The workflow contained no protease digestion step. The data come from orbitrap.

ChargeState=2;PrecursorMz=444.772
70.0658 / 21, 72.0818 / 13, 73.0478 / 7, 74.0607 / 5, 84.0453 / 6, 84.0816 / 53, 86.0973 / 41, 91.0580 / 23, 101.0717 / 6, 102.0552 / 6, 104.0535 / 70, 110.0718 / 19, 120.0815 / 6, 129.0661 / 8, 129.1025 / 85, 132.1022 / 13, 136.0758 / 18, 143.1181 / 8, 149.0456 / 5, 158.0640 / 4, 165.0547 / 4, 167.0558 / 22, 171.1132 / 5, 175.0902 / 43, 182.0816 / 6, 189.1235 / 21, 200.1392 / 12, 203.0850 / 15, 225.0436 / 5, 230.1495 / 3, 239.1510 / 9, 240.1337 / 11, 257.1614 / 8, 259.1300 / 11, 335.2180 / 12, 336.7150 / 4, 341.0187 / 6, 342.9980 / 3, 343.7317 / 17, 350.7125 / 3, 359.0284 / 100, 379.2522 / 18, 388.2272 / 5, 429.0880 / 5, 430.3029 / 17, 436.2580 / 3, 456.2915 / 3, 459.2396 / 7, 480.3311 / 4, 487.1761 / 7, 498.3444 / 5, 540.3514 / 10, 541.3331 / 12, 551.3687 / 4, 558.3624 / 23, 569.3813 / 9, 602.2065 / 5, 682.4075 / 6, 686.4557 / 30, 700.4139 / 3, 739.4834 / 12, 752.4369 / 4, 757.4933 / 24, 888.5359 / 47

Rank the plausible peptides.
MAKQKLGL
Confidence: near certain, 99%

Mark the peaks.
104.05 = imm(M) | 84.08 = imm(K-NH3) | 888.54 = p | 175.09 = a2 | 86.10 = imm(L/I) | 686.46 = y6 | 757.49 = y7 | 558.36 = y5 | 189.12 = y2 | 379.25 = y7²⁺ | 343.73 = y6²⁺ | 430.30 = y4 | 203.09 = b2 | 132.10 = y1 | 335.22 = y6-NH3²⁺ | 541.33 = y5-NH3 | 459.24 = b4 | 682.41 = b6-H2O | 101.07 = imm(Q) | 84.05 = imm(Q-NH3) | 171.11 = y2-H2O | 436.26 = p-NH3²⁺ | 456.29 = internal AKQK | 350.71 = b6²⁺ | 700.41 = b6

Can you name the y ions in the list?
y1, y2, y4, y5, y6 and y7.

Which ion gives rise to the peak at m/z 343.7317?
It is y6²⁺ at m/z 343.7317: the last 6 residues (KQKLGL), charge 2+.

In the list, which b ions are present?
b2, b4 and b6.